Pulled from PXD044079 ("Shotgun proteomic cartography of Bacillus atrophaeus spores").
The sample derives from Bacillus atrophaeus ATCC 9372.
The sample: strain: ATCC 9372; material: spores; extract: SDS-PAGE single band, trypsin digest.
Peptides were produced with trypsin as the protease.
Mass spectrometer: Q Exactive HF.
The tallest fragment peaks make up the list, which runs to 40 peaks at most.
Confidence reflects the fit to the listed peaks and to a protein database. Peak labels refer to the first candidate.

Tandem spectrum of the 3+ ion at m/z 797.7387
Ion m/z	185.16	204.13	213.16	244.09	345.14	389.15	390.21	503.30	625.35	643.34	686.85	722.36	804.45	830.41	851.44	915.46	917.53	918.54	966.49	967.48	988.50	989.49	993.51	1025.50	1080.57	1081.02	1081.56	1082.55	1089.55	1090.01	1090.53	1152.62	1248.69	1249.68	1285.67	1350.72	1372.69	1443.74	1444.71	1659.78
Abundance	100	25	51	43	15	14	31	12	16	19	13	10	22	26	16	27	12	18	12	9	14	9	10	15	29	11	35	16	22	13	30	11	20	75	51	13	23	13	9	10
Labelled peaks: y_2 204.13 | y_3 390.21 | y_4 503.30 | y_7 851.44 | y_8 988.50 | y_9 1089.55 | y_11 1285.67 | y_11++ 643.34 | y_12 1372.69 | y_12++ 686.85 | y_13 1443.74 | y_13++ 722.36 | y_15 1659.78 | y_15++ 830.41 | y_17++ 915.46 | y_19++ 1025.50 | y_20++ 1090.01 | b_2 213.16 | y_20-H2O++ 1081.02 | a_2 185.16
Best match: LVEGYGLSEASPVTHSNFLWGK
Assignment confidence: near certain, 99%
Not ruled out: -
Modified residues: none
Molecular formula: C110H163N27O33
Calculated mass: 2390.1907 Da
Explained intensity: 55%
Bonds covered: 13 of 21
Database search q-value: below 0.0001
Protein match: Long-chain-fatty-acid--CoA ligase (BATR1942_12040, A0ABM5M014)
Residues: 351-372
Precursor neutral mass: 2390.194 Da
Stretches of unproven order: L1-V2, G4-Y5, G6-L7, S8-E9, P12-V13, S16-F18, G21-K22